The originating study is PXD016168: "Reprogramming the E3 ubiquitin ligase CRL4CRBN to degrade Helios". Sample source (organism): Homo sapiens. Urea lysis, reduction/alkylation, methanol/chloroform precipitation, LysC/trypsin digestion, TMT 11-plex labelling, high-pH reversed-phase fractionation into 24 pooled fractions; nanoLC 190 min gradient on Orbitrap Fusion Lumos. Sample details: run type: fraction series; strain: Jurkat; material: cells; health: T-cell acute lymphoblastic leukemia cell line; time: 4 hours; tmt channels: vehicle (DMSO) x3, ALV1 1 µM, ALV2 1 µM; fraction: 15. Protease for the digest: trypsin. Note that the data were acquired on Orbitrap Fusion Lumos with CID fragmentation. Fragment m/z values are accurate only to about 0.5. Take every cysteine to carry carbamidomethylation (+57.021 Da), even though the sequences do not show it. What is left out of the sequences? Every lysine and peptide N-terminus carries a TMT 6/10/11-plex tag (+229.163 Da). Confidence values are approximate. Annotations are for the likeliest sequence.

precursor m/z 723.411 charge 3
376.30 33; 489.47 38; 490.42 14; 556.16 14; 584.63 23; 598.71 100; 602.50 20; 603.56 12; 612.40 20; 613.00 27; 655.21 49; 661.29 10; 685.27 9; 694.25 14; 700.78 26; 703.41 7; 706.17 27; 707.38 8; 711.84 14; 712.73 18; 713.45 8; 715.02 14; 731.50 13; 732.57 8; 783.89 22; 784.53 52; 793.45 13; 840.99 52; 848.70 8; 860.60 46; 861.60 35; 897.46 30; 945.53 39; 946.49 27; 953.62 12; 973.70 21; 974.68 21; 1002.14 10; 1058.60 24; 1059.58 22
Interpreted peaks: {"y1": 376.30, "y2": 489.47, "y3": 602.50, "y4": 731.50, "y5": 860.60, "y6": 973.70, "y7 2+": 556.16, "y8 2+": 612.40, "b6": 945.53, "b7": 1058.60, "b8 2+": 598.71, "b9 2+": 655.21, "y2 iso1": 490.42, "y4 iso1": 732.57, "b6 iso1": 946.49}
Proposed peptide: LNQNMDLHIEEILK
Confidence in the match: 99%
Molecular formula: C90[13C]8H164N22[15N]2O28S; Calculated mass: 2167.2077 Da; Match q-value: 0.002; Organism: Homo sapiens; Observed mass: 2167.211 Da